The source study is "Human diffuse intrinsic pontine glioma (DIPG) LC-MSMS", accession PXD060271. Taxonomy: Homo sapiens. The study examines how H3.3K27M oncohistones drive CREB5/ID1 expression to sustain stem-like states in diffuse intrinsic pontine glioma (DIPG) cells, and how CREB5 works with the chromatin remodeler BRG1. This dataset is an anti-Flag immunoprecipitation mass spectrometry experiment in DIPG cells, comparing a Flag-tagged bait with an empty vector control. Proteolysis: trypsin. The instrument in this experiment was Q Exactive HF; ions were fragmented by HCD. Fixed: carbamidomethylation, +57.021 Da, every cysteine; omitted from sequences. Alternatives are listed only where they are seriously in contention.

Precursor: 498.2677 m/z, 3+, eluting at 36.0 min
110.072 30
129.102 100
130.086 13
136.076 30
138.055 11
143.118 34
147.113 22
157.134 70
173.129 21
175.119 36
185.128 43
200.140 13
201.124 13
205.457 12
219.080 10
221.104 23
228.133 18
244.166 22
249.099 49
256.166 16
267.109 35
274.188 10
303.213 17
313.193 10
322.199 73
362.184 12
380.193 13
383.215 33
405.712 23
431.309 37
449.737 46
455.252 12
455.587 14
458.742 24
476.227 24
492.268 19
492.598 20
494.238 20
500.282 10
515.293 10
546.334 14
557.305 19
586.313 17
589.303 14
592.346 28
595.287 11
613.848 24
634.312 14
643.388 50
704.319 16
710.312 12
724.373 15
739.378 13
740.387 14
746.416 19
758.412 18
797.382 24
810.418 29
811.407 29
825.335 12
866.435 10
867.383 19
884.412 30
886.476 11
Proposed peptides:
- EHLNIQDPDKRK, near certain, 99%
Molecular formula: C63H105N21O21
Monoisotopic mass: 1491.7794 Da
Mass error: +1.3 ppm
Cleavages seen: 11 of 11
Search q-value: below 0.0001
Order not fixed by the main ion series: none
Fragment ions:
mz,ion
129.102,y1-H2O
322.199,y5^2
643.388,y5
249.099,b2-H2O
431.309,y3
267.109,b2
110.072,immonium H
613.848,y10^2
476.227,b4-H2O
147.113,y1
494.238,b4
492.598,precursor-NH3^3
557.305,y9^2
492.268,precursor-H2O^3
758.412,y6
303.213,y2
455.587,y11^3+i
546.334,y4
589.303,b5-H2O
130.086,y1-NH3
380.193,b3
455.252,y11^3
362.184,b3-H2O
886.476,y7
500.282,y8^2
313.193,y5-H2O^2